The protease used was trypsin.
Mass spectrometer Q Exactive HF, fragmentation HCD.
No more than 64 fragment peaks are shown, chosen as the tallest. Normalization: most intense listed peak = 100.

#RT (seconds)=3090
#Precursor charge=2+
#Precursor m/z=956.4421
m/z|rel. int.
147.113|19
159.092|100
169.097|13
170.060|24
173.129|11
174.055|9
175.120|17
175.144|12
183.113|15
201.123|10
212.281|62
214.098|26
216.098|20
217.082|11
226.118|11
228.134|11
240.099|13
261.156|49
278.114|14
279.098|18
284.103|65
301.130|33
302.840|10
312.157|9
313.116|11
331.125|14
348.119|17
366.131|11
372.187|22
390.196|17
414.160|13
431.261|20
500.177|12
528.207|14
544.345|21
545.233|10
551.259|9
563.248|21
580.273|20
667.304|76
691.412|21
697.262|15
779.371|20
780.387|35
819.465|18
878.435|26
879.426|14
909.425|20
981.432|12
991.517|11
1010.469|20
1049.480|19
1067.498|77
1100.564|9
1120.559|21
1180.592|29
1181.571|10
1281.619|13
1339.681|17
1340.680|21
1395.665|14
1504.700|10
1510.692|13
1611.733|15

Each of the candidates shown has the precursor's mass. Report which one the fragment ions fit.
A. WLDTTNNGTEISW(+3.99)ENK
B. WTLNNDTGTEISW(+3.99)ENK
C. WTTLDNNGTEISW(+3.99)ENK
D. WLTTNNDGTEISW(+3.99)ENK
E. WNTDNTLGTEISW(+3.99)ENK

The answer is E.

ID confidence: 90%
Assigned peaks: {"immonium W": 159.09, "y9": 1067.50, "y5": 667.30, "b2-NH3": 284.10, "y2": 261.16, "y6": 780.39, "b2": 301.13, "y10": 1180.59, "y3-H2O": 372.19, "y4-NH3": 563.25, "y4": 580.27, "y7": 909.43, "internal NT": 216.10, "y8": 1010.47, "y1": 147.11, "y9-H2O": 1049.48, "y3": 390.20, "internal IS-H2O": 183.11, "y14": 1611.73, "internal SW(+3.99)": 278.11, "internal NTD": 331.13, "y12": 1395.67, "y13": 1510.69, "y11": 1281.62, "b4-NH3": 500.18, "internal IS-CO": 173.13, "internal TD": 217.08, "internal NTD-H2O": 313.12, "b13-H2O": 1504.70, "internal IS": 201.12}